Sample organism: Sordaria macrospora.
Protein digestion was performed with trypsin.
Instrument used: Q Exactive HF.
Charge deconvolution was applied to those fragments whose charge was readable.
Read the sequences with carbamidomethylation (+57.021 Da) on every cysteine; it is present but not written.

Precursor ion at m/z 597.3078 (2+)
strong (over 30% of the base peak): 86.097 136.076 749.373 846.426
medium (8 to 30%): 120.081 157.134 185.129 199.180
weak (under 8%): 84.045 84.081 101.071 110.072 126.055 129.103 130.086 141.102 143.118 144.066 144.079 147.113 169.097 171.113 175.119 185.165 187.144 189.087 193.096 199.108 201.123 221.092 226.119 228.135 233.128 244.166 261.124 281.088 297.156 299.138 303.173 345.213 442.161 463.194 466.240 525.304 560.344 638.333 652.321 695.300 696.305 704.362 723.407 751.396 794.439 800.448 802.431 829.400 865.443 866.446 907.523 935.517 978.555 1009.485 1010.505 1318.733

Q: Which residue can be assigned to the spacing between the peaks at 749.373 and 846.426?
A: The observed gap, 97.053, agrees with the residue mass of proline (P), 97.053.

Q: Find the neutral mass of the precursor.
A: Take the m/z, subtract 1.00728, multiply what remains by 2, and you get 1192.601 Da.

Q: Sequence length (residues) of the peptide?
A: 9 amino acid residues.

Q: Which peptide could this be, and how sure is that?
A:
1) ALYPPWYQR, high

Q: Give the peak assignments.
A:
| m/z | ion |
|---|---|
| 84.045 | immonium Q-NH3 |
| 86.097 | immonium L/I |
| 101.071 | immonium Q |
| 136.076 | immonium Y |
| 157.134 | a2+ |
| 175.119 | y1+ |
| 185.129 | b2+ |
| 233.128 | internal-YP-CO |
| 261.124 | internal-YP |
| 466.240 | y3+ |
| 652.321 | y4+ |
| 749.373 | y5+ |
| 829.400 | y6-NH3+ |
| 846.426 | y6+ |
| 1009.485 | y7+ |

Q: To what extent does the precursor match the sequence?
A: Theory gives m/z 597.3087; the error is then -1.6 ppm.